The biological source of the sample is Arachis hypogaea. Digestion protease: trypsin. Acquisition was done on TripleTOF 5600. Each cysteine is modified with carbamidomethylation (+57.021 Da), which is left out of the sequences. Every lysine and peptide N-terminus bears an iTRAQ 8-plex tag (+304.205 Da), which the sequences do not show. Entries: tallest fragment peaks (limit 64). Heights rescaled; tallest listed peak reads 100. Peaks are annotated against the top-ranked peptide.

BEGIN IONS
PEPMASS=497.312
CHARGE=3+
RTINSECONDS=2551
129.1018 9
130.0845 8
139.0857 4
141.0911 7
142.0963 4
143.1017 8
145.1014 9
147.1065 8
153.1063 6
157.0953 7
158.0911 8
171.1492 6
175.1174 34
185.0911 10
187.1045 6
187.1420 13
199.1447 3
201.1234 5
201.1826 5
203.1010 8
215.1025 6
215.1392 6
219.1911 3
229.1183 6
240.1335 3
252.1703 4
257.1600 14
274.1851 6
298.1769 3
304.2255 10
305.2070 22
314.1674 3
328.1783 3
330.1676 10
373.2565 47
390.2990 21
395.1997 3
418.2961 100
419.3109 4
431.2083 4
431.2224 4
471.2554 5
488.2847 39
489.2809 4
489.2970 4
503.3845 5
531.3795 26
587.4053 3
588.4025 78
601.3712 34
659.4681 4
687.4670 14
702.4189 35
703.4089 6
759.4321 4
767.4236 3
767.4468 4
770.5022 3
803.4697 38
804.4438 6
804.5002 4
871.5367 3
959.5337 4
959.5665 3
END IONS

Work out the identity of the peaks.
y1: 175.1174
y2: 274.1851
y3: 373.2565
y4: 488.2847
y5: 601.3712
y6: 702.4189
y7: 803.4697
y9: 959.5665
b1: 418.2961
b2: 531.3795
b3: 588.4025
b4: 687.4670
y1-17: 158.0911
y2-17: 257.1600
y4-17: 471.2554
b5-18: 770.5022
a1: 390.2990
a2: 503.3845
internal VV-28: 171.1492
internal TT-18: 185.0911
internal VV: 199.1447
internal VT: 201.1234
internal TT: 203.1010
internal DV: 215.1025
internal TL: 215.1392
internal LD: 229.1183
internal TLD: 330.1676

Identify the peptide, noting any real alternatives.
  LLGVTTLDVVR - high